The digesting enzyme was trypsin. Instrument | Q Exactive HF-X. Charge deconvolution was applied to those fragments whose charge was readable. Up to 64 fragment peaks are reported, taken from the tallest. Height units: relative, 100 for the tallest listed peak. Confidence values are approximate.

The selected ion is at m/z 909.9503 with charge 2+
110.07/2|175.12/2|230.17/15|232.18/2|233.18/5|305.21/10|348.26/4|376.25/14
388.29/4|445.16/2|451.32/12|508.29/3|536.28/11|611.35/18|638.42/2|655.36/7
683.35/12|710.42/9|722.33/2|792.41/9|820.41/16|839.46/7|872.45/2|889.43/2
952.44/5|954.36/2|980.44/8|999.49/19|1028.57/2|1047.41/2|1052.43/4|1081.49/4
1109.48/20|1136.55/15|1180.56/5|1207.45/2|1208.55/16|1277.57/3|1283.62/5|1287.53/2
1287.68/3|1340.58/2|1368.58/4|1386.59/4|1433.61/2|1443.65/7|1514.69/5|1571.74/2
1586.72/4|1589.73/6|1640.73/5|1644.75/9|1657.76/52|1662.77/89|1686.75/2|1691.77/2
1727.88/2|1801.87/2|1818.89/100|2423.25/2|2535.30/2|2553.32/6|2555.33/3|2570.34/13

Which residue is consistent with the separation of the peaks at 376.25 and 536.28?
It works out to 160.03, which fits cysteine (C) with carbamidomethylation (residue mass 160.03).

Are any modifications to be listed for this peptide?
Yes, as follows: a TMTpro tag on the N-terminus, carbamidomethylation on C2, carbamidomethylation on C5, carbamidomethylation on C8 and a TMTpro tag on K9.

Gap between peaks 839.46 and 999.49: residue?
Spacing 160.03 -> cysteine (C) with carbamidomethylation, residue mass 160.03.

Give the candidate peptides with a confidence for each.
[+304.2071]-AC[+57.0215]FHC[+57.0215]EVC[+57.0215]K[+304.2071]
Match confidence: 99%

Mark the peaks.
- 451.32: y1
- 611.35: y2
- 710.42: y3
- 839.46: y4
- 999.49: y5
- 1136.55: y6
- 1283.62: y7
- 1443.65: y8
- 722.33: y8++
- 376.25: b1
- 536.28: b2
- 683.35: b3
- 820.41: b4
- 980.44: b5
- 1109.48: b6
- 1208.55: b7
- 1368.58: b8
- 348.26: a1
- 508.29: a2
- 655.36: a3
- 792.41: a4
- 952.44: a5
- 1081.49: a6
- 1180.56: a7
- 1340.58: a8
- 1818.89: parent
- 445.16: int. C[+57.0215]FH
- 110.07: Imm-H
- 305.21: intact tag

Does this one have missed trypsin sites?
None present.

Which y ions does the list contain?
y1, y2, y3, y4, y5, y6, y7 and y8.

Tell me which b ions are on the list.
b1, b2, b3, b4, b5, b6, b7 and b8.

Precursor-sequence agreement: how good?
We calculate m/z 909.9509, so the error is -0.6 ppm.